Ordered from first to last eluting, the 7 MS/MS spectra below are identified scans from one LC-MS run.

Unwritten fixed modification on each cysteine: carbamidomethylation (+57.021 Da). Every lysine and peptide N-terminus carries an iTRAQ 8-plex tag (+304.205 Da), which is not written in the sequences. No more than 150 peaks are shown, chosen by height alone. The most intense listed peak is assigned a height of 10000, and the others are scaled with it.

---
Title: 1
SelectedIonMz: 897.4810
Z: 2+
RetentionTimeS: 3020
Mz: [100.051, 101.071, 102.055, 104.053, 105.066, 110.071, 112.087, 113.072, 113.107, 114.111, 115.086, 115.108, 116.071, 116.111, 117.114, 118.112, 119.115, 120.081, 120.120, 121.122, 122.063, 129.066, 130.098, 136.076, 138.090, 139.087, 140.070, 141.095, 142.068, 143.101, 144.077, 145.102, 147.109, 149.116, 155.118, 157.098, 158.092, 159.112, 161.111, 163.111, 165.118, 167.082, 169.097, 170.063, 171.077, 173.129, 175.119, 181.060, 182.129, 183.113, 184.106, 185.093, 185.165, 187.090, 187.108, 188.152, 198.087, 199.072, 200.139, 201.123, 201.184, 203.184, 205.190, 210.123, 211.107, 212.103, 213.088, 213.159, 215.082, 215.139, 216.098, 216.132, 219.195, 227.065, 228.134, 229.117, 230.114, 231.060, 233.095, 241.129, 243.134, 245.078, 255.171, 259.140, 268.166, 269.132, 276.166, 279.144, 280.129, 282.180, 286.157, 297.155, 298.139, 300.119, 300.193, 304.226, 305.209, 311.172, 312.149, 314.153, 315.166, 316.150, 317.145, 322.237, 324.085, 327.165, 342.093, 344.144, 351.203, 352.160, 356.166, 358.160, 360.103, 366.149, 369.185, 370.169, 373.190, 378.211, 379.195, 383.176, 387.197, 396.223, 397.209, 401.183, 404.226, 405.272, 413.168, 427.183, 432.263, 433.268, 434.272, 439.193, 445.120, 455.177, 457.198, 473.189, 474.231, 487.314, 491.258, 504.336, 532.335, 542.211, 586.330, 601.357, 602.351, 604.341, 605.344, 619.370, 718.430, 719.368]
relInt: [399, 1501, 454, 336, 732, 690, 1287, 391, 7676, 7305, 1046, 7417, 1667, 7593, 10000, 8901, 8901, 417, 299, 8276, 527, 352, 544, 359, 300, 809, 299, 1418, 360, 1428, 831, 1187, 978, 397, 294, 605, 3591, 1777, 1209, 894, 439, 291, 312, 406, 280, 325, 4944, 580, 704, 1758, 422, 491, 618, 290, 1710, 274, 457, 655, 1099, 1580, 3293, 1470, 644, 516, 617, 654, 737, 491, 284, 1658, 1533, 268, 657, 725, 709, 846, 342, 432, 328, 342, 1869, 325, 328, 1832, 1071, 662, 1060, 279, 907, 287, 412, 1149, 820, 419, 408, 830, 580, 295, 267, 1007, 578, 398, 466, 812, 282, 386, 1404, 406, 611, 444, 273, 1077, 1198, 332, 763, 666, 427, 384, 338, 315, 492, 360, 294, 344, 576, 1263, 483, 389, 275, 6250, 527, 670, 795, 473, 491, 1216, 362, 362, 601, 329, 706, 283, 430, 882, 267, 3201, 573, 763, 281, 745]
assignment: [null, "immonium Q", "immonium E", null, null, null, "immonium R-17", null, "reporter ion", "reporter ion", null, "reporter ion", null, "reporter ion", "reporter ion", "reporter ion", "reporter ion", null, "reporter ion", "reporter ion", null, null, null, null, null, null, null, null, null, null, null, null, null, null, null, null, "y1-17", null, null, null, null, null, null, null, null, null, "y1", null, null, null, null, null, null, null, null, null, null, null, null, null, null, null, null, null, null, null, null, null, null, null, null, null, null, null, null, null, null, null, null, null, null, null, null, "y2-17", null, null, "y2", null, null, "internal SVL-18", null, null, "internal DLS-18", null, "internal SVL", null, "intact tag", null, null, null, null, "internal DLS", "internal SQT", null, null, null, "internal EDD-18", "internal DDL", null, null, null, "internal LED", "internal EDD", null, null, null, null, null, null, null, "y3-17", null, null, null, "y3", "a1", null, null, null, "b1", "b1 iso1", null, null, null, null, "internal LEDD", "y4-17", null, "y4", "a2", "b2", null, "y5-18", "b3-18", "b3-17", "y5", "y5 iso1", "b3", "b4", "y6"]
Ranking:
1. QVSVLEDDLSQTR (0.99)
Modified residues: only the fixed ones | Precursor error: +0.0 ppm | Backbone bonds with an ion: 10 of 12

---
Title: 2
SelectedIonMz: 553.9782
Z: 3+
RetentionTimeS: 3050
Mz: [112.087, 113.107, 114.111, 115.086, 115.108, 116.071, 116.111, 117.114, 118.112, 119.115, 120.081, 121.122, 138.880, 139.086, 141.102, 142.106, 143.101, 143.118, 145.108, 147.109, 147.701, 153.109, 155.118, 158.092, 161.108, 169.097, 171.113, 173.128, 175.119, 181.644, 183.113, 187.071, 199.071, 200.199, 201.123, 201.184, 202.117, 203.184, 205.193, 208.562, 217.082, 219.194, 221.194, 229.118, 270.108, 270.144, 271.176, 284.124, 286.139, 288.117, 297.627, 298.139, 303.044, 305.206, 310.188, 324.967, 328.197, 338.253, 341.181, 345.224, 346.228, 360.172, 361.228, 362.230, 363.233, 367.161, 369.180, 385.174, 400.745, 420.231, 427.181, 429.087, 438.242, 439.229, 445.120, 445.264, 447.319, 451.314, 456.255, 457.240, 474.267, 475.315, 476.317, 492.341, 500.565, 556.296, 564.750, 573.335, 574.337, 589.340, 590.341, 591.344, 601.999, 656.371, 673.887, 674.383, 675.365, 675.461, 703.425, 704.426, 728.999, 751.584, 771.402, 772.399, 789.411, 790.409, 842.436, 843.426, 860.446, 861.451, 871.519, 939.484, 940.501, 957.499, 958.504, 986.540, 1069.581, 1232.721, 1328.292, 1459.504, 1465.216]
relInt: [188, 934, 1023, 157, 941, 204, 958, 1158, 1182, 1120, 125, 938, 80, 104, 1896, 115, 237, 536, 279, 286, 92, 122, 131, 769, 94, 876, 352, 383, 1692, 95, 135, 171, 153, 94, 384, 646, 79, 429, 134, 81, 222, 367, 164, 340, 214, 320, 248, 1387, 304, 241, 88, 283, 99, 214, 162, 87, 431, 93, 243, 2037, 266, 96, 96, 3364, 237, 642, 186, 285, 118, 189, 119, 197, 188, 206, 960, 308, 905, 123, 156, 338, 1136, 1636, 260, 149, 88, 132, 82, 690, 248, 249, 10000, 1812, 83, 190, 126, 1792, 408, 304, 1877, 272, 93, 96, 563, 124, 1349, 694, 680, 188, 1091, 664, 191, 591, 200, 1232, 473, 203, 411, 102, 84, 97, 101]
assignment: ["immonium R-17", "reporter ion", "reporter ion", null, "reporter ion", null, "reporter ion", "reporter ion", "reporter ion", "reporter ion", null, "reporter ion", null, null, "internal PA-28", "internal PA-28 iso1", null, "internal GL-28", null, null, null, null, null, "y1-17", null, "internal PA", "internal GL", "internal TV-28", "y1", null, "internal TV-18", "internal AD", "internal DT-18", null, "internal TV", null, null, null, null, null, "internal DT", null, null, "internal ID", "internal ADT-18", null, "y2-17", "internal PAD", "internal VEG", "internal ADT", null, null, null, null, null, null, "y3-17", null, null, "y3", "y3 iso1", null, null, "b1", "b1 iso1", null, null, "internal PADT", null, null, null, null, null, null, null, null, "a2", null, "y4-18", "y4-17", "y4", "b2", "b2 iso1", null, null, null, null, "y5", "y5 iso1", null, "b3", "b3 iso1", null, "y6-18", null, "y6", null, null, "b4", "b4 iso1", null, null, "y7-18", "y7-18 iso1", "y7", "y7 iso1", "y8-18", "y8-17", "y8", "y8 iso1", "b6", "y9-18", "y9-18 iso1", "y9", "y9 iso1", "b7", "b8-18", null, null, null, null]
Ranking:
1. GIDLPADTVEGLR (0.99)
Modified residues: only the fixed ones | Precursor error: -1.1 ppm | Backbone bonds with an ion: 11 of 12

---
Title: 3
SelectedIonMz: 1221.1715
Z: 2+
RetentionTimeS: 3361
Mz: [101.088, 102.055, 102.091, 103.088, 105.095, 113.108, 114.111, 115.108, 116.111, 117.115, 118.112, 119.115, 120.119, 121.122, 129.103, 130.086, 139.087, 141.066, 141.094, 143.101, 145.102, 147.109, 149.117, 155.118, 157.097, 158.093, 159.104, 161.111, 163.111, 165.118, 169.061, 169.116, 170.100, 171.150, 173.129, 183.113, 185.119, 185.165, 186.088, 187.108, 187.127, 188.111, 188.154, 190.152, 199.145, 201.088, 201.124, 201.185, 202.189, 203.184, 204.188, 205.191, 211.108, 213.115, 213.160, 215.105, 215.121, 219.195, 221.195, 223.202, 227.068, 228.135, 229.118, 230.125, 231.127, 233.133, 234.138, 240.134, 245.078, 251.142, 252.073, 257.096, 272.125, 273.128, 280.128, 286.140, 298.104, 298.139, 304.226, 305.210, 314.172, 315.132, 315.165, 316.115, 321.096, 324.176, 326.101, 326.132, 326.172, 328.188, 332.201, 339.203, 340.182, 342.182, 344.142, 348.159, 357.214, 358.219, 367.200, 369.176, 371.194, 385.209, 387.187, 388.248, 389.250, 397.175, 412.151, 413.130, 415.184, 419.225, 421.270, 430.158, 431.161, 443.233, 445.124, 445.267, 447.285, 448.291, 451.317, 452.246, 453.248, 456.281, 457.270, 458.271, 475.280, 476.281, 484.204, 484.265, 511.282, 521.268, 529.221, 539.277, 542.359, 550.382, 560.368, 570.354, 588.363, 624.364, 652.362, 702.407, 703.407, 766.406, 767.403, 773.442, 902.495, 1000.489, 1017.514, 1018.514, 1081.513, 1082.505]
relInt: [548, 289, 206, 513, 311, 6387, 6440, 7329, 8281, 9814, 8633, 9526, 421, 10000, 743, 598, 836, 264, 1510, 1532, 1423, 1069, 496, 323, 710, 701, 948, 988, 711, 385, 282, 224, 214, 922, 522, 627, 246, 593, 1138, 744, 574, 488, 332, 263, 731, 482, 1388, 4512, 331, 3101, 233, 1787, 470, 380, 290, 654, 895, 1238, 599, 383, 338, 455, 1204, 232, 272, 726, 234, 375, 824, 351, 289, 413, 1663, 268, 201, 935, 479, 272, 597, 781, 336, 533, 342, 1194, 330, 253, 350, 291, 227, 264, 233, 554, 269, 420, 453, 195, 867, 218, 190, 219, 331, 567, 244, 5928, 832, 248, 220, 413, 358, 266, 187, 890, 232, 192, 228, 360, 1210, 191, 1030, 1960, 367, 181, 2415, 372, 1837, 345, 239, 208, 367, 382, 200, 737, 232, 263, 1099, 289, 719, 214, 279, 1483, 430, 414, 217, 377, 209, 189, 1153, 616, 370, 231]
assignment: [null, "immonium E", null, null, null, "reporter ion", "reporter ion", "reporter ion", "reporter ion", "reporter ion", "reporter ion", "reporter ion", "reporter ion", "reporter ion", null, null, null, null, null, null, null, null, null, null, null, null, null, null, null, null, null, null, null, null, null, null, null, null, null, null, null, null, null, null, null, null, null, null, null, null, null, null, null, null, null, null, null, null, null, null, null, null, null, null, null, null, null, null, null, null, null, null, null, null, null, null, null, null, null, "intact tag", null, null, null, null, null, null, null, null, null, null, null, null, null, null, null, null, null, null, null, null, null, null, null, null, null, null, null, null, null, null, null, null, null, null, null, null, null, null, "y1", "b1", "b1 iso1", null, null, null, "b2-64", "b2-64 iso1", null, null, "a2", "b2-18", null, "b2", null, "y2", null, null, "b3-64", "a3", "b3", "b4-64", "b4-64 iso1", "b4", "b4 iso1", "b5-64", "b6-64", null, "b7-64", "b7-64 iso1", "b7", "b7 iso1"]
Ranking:
1. M(+15.99)SINAEDVVVGDLVEVK (0.90)
Modified residues: oxidation on M1 | Precursor error: -2.5 ppm | Backbone bonds with an ion: 7 of 16

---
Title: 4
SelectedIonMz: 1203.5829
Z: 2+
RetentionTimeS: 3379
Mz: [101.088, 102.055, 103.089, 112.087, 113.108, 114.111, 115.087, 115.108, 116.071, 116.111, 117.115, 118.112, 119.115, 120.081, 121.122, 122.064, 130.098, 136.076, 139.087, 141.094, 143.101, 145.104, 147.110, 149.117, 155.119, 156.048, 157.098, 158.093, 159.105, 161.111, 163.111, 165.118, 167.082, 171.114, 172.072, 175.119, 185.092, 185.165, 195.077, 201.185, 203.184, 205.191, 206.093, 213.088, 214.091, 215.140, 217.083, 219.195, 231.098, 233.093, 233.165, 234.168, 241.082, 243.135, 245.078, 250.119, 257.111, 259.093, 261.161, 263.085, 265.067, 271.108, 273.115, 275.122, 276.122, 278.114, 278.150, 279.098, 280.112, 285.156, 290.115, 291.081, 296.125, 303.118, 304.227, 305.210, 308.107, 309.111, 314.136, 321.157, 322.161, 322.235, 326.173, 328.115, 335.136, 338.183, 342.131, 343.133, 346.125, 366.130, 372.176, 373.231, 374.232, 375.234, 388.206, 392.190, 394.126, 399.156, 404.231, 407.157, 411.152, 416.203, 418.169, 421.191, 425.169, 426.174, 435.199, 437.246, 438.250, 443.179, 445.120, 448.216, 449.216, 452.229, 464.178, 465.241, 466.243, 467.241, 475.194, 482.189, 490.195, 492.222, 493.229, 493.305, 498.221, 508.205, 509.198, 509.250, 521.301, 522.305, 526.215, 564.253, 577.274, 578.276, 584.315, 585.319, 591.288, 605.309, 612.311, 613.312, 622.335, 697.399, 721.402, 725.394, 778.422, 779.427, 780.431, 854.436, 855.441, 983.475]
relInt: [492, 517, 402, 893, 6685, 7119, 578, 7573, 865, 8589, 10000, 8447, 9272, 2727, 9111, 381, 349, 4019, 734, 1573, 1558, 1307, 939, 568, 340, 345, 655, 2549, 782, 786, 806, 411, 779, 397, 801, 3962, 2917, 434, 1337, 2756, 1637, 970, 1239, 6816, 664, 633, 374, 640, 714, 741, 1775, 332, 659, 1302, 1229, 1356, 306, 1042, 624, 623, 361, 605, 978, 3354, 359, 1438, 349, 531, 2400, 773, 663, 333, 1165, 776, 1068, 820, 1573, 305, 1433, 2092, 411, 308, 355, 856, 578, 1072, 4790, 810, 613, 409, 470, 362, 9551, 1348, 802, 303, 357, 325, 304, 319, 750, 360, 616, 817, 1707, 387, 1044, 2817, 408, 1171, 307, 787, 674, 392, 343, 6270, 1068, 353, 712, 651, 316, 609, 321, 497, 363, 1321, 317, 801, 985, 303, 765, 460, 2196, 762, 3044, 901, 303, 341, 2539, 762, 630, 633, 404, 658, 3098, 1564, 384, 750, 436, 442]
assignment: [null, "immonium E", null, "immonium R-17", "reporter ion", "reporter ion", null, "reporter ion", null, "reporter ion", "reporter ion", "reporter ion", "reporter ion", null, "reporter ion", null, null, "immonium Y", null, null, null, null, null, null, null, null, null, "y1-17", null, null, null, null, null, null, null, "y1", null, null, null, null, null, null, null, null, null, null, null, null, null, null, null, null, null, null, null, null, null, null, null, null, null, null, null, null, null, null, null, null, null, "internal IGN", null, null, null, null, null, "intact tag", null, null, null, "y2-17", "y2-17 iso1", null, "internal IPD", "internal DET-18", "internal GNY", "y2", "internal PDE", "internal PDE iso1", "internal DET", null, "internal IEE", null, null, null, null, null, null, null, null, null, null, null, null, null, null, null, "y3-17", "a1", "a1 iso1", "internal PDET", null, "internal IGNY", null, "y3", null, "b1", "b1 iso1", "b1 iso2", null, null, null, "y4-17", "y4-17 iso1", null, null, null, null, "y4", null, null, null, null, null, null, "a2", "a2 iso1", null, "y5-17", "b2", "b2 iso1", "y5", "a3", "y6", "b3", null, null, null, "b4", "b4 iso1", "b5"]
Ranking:
1. CFIEEIPDETM(+15.99)VIGNYR (0.99)
Modified residues: oxidation on M11 | Precursor error: -1.6 ppm | Backbone bonds with an ion: 11 of 16

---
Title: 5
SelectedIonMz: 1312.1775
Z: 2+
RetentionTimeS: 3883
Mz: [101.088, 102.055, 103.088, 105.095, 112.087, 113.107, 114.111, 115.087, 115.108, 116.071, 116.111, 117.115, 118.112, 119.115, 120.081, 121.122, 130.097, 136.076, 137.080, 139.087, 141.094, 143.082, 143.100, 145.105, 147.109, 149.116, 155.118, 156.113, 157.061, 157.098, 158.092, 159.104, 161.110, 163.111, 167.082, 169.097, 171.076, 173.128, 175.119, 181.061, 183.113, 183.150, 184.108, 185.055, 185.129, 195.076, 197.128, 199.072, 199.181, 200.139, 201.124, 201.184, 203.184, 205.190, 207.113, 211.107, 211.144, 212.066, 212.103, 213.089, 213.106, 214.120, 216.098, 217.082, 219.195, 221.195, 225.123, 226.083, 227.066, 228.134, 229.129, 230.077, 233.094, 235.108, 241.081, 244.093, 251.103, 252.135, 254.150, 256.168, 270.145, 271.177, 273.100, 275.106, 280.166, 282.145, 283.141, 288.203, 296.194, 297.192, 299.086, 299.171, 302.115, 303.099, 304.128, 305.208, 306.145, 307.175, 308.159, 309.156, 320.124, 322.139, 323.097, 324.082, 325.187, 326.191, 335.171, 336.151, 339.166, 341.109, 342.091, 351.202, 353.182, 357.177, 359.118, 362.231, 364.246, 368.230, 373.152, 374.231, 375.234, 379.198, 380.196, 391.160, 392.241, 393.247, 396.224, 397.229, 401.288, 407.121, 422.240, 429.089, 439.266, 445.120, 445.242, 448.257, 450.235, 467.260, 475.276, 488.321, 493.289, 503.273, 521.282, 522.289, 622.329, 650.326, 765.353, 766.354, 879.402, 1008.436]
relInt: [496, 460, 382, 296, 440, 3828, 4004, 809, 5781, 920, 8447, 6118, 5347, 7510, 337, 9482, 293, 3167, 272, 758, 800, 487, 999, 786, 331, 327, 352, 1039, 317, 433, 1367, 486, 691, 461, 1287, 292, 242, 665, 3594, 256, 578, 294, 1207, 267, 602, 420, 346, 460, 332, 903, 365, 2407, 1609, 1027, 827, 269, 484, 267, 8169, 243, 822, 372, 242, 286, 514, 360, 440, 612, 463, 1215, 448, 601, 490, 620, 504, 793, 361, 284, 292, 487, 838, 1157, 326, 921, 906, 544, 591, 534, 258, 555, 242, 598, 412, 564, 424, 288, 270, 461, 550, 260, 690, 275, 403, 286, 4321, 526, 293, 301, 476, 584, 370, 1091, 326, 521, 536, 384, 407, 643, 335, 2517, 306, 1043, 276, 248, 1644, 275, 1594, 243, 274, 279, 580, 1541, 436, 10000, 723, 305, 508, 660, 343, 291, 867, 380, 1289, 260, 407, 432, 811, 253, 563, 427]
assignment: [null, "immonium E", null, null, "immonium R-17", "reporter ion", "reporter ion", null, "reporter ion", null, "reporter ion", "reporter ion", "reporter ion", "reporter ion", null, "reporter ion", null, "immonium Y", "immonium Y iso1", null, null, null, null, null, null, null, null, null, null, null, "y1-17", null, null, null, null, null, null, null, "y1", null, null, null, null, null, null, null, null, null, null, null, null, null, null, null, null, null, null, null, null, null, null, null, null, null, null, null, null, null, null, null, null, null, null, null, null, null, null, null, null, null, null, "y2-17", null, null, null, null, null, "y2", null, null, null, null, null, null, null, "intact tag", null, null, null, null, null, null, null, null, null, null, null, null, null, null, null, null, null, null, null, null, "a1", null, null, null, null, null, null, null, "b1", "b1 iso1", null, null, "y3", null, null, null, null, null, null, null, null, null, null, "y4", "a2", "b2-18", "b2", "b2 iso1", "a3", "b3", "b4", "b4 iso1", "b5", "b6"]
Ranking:
1. SEEDNELNLPNLAAAYSSILR (0.90)
Modified residues: only the fixed ones | Precursor error: -1.5 ppm | Backbone bonds with an ion: 10 of 20

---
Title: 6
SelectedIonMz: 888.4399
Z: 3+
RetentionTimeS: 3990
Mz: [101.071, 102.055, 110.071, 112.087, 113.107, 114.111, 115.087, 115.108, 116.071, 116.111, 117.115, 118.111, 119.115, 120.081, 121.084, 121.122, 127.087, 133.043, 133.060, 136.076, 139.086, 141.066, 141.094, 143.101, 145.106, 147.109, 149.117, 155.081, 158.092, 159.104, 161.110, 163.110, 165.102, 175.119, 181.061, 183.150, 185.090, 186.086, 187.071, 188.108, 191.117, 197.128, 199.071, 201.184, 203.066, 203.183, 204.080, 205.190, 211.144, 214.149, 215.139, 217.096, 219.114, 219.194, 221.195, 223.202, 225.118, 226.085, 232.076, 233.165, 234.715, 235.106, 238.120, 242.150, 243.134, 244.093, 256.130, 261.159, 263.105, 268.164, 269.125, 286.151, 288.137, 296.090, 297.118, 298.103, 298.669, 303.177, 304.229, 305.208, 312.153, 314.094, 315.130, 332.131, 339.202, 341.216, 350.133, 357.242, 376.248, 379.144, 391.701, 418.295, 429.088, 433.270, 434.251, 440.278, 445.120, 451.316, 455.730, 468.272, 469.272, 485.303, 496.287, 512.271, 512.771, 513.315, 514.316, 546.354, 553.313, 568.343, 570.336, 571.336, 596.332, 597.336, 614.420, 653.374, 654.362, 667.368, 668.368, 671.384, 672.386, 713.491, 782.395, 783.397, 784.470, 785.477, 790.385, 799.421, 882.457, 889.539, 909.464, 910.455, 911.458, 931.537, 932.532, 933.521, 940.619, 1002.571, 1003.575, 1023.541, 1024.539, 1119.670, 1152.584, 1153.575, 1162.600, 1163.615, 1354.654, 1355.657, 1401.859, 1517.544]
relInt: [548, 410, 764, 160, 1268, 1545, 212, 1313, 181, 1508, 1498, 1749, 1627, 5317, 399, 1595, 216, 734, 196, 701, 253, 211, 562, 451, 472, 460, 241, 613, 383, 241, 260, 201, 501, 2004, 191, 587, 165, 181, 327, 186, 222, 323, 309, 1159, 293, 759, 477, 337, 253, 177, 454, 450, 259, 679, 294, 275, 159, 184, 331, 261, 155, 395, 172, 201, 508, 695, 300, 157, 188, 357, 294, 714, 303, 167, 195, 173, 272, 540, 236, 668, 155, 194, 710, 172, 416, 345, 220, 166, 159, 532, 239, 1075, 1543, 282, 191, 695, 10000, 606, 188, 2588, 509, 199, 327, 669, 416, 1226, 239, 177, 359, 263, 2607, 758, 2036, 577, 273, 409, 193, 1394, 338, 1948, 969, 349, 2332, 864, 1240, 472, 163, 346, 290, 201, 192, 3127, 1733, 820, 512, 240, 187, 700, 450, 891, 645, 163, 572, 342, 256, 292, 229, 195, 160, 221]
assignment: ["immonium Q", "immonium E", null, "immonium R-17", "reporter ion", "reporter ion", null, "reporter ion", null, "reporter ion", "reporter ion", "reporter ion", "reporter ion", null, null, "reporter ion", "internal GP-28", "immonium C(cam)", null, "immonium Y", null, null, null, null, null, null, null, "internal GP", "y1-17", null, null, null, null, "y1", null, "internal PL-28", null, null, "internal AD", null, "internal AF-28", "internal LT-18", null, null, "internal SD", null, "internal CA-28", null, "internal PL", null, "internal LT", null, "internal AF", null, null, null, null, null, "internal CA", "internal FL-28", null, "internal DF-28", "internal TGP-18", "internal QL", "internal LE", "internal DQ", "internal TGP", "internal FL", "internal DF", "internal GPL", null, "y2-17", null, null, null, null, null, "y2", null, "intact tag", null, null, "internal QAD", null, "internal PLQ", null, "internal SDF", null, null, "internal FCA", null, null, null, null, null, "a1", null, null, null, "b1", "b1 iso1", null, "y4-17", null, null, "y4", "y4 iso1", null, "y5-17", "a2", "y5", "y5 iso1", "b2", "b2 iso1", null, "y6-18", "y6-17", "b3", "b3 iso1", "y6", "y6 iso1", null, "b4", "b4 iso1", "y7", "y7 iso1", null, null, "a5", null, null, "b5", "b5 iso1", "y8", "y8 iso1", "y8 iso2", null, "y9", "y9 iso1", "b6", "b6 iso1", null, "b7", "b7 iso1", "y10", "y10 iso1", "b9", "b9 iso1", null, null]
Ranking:
1. YQADQLESDFCAFLTGPLQR (0.99)
Modified residues: only the fixed ones | Precursor error: -1.0 ppm | Backbone bonds with an ion: 17 of 19

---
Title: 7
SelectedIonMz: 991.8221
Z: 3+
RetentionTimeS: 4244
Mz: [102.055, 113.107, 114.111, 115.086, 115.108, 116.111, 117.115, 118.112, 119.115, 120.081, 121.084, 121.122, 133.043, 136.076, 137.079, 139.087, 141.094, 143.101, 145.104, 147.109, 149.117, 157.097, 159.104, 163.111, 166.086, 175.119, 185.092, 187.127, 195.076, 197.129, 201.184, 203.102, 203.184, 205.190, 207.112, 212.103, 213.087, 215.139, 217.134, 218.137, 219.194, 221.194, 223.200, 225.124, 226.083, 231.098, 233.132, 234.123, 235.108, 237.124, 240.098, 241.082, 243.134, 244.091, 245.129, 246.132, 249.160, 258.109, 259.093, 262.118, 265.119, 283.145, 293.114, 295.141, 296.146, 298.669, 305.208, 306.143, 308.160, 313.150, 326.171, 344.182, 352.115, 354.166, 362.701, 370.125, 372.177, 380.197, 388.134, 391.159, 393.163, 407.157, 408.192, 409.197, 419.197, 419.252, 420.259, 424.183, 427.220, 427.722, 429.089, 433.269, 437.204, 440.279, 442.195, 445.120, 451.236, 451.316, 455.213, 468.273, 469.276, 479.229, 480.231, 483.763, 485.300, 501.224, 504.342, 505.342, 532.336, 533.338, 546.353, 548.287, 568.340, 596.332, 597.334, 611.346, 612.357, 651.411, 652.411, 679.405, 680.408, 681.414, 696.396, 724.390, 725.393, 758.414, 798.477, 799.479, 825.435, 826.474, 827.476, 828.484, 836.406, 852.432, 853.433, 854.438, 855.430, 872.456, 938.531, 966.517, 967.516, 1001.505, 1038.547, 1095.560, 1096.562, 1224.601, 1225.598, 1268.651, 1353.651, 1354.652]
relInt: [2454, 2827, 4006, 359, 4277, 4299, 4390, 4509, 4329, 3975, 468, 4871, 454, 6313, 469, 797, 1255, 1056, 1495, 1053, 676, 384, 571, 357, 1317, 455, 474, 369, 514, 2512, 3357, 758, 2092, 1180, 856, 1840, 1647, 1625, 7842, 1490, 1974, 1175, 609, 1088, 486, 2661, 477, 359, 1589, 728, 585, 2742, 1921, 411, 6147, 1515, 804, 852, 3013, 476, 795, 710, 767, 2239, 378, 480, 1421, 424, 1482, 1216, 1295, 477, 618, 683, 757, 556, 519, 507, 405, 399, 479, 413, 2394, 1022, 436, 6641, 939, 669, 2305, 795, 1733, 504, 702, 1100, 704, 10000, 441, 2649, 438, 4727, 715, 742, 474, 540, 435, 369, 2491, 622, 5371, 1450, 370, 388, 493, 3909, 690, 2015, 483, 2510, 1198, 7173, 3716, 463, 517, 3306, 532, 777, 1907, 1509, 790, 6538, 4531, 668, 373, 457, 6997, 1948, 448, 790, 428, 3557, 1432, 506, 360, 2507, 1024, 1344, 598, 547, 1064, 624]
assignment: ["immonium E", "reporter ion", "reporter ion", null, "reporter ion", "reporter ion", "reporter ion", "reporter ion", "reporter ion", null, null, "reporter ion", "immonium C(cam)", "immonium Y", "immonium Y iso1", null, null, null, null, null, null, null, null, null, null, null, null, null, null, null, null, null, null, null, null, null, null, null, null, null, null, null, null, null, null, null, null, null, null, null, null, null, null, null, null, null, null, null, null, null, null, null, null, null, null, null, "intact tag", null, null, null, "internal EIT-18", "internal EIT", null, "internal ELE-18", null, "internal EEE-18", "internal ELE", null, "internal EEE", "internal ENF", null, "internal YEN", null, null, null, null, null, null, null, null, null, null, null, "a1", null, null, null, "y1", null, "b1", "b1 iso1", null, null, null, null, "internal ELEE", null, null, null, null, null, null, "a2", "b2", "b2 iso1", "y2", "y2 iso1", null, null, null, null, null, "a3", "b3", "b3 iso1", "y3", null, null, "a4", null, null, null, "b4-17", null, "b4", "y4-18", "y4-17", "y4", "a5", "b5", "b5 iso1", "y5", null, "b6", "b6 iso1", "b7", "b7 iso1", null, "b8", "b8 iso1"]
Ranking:
1. YQQELEEEITELYENFCK (0.99)
Modified residues: only the fixed ones | Precursor error: -4.4 ppm | Backbone bonds with an ion: 13 of 17

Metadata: Sample species: Rattus rattus. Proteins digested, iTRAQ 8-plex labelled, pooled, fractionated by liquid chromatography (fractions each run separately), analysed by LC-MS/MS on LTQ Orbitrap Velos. Experimental condition: material: INS-1E insulinoma cells; strain: INS-1E. Proteins were cut into peptides with trypsin. Run on LTQ Orbitrap Velos, fragmented with HCD.